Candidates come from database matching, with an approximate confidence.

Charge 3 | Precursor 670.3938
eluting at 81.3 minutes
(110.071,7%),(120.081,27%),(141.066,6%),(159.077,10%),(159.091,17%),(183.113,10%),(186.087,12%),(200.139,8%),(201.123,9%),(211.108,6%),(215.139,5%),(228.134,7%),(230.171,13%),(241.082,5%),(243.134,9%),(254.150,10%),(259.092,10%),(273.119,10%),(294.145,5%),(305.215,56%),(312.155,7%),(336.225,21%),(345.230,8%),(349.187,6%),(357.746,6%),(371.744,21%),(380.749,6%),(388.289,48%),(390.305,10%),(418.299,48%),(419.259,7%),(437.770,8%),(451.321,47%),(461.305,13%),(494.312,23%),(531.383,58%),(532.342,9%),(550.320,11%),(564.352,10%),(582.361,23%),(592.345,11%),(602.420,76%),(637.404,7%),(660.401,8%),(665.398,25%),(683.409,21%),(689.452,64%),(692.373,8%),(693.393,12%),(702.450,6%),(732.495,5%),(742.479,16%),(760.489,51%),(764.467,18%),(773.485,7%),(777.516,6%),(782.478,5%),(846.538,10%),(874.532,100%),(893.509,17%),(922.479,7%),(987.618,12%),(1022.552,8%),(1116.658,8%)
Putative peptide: unassigned

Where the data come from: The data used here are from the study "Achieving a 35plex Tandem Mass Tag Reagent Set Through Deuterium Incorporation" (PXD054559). This sample is of Homo sapiens origin. Conditions of this sample: material: cells. The proteins underwent trypsin digestion. Which fragmentation method? HCD.